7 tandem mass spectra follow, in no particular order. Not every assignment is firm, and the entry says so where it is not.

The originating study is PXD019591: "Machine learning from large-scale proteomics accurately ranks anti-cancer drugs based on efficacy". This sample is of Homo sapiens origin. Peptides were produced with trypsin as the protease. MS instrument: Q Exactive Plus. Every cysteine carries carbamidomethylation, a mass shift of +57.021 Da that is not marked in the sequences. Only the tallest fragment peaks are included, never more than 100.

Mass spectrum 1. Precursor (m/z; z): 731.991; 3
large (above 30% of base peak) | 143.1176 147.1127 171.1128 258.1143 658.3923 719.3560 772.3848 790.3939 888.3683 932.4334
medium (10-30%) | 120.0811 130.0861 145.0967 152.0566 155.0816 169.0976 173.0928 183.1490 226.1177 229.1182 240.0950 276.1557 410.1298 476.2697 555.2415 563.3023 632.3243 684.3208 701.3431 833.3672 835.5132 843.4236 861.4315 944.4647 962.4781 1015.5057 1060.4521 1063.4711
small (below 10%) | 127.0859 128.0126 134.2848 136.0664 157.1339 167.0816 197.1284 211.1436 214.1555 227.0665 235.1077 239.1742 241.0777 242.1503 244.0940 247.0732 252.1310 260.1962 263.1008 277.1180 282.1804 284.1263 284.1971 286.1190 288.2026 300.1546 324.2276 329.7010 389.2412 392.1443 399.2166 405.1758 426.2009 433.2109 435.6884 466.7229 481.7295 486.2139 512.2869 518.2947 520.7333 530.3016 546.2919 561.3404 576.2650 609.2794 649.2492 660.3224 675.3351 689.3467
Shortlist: {"VALDFEQEMATAASS[Phospho]SSLEK": 0.90, "VALDFEQEMATAAS[Phospho]SSSLEK": 0.05}
Modified residues: phosphorylation on S15; Calculated mass: 2192.9548 Da
Fragment assignments (top candidate): {"719.3560": "y7-H3PO4", "932.4334": "b8", "171.1128": "b2", "790.3939": "y8-H3PO4", "143.1176": "a2", "888.3683": "y8", "147.1127": "y1", "120.0811": "F immonium", "632.3243": "y6-H3PO4", "563.3023": "y5", "861.4315": "y9-H3PO4", "962.4781": "y10-H3PO4", "155.0816": "int(AT-H2O)", "1060.4521": "y10", "173.0928": "int(AT)", "130.0861": "y1-NH3", "276.1557": "y2", "229.1182": "int(LD)", "145.0967": "int(AT-CO)", "476.2697": "y4", "1063.4711": "b9", "405.1758": "int(FEQ)", "546.2919": "b5", "389.2412": "y3", "675.3351": "b6", "300.1546": "int(ALD)", "235.1077": "int(DF-CO)", "284.1971": "b3", "392.1443": "int(DFE)", "518.2947": "a5", "263.1008": "int(DF)", "277.1180": "int(FE)", "435.6884": "y8-H2O^2"}

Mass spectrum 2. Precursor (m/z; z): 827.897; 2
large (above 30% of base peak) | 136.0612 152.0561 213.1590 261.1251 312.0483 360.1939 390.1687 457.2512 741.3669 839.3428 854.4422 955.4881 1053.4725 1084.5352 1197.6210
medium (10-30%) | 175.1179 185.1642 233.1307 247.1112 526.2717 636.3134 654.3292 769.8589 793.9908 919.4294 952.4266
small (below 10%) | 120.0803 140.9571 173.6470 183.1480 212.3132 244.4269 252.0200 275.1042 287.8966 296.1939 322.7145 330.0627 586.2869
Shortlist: {"LVM[Oxidation]LETLSQS[Phospho]PQGR": 0.99}
Modified residues: oxidation on M3 and phosphorylation on S10; Calculated mass: 1653.7797 Da; Protein's organism: Homo sapiens
Fragment assignments: {"360.1939": "b3", "457.2512": "y4", "955.4881": "y9-H3PO4", "741.3669": "y7-H3PO4", "1053.4725": "y9", "1197.6210": "b11-H3PO4", "839.3428": "y7", "854.4422": "y8-H3PO4", "213.1590": "b2", "390.1687": "int(M[Oxidation]LE)", "261.1251": "int(M[Oxidation]L)", "1084.5352": "y10-H3PO4", "233.1307": "int(M[Oxidation]L-CO)", "185.1642": "a2", "952.4266": "y8", "654.3292": "y6-H3PO4", "526.2717": "y5-H3PO4", "175.1179": "y1", "247.1112": "int(VM[Oxidation])", "296.1939": "b3-CH4SO"}

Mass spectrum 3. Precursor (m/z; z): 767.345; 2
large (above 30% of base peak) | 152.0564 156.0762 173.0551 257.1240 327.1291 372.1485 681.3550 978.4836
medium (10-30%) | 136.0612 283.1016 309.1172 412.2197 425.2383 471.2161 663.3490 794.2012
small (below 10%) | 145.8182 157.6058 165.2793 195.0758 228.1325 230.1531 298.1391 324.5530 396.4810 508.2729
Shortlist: {"ETNLDS[Phospho]LPLVDTH": 0.99}
Modified residues: phosphorylation on S6; Calculated mass: 1532.6760 Da; Protein's organism: Homo sapiens
Fragment assignments: {"681.3550": "y6", "372.1485": "y3", "978.4836": "y9-H3PO4", "327.1291": "b3-H2O", "257.1240": "y2", "156.0762": "y1", "425.2383": "int(PLVD)", "663.3490": "y6-H2O", "471.2161": "y4", "228.1325": "int(NL)"}

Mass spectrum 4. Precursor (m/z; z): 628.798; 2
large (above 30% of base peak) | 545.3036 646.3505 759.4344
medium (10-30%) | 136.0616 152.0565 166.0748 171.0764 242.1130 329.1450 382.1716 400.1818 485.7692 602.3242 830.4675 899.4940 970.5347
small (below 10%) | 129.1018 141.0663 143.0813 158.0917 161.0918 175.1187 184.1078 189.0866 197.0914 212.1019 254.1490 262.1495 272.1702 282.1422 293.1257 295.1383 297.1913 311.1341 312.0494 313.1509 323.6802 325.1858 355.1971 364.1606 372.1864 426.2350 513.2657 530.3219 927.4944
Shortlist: {"STAS[Phospho]AITPSVSR": 0.99}
Modified residues: phosphorylation on S4; Calculated mass: 1255.5809 Da; Protein's organism: Homo sapiens
Fragment assignments: {"646.3505": "y6", "545.3036": "y5", "759.4344": "y7", "899.4940": "y9-H3PO4", "970.5347": "y10-H3PO4", "400.1818": "b5-H3PO4", "171.0764": "b2-H2O", "830.4675": "y8", "242.1130": "b3-H2O", "485.7692": "y10-H3PO4^2", "329.1450": "b4-H3PO4", "513.2657": "b6-H3PO4", "175.1187": "y1", "189.0866": "b2", "161.0918": "a2", "262.1495": "y2", "158.0917": "y1-NH3", "323.6802": "y6^2"}

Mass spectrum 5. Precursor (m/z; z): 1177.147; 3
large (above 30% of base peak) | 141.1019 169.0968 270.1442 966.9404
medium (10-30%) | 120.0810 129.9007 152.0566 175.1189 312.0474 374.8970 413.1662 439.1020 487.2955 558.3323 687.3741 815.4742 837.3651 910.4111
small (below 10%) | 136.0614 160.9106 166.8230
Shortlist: {"PATPAEDDEDDDIDLFGS[Phospho]DNEEEDKEAAQLR": 0.85}
Modified residues: phosphorylation on S18; Calculated mass: 3528.4213 Da; Protein's organism: Homo sapiens
Fragment assignments: {"169.0968": "b2", "270.1442": "b3", "966.9404": "y17-H3PO4^2", "141.1019": "a2", "558.3323": "y5", "687.3741": "y6", "910.4111": "y16-H3PO4^2", "815.4742": "y7", "413.1662": "int(PAED)", "175.1189": "y1", "120.0810": "F immonium", "487.2955": "y4"}

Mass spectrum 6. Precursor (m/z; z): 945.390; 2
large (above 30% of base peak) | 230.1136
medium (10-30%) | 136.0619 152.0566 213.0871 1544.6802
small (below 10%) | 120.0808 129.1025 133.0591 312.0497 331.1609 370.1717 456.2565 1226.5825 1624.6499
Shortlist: {"EGLRPGDTTS[Phospho]TFCGTPN": 0.30, "EGLRPGDTTSTFCGT[Phospho]PN": 0.20, "EGLRPGDTTST[Phospho]FCGTPN": 0.15, "EGLRPGDT[Phospho]TSTFCGTPN": 0.15}
Fragment assignments (top candidate): {"230.1136": "y2", "213.0871": "y2-NH3", "456.2565": "b4", "133.0591": "y1", "370.1717": "y4-H2O", "331.1609": "y3", "120.0808": "F immonium"}

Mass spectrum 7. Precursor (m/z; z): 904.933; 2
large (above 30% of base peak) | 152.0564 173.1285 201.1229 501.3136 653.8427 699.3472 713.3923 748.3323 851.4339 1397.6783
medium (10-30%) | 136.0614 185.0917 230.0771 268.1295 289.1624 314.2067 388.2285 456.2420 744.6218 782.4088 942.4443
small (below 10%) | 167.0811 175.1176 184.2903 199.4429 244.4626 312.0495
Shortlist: {"SLIPSTGLCS[Phospho]PDLVNR": 0.98}
Modified residues: phosphorylation on S10; Calculated mass: 1807.8540 Da; Protein's organism: Homo sapiens
Fragment assignments: {"713.3923": "y6", "201.1229": "b2", "748.3323": "y13^2", "173.1285": "a2", "699.3472": "y13-H3PO4^2", "1397.6783": "y13-H3PO4", "501.3136": "y4", "942.4443": "y8-H3PO4", "289.1624": "y2", "388.2285": "y3", "782.4088": "y7-H3PO4", "314.2067": "b3", "185.0917": "int(PS)", "456.2420": "int(PSTGL)", "175.1176": "y1", "167.0811": "int(PS-H2O)"}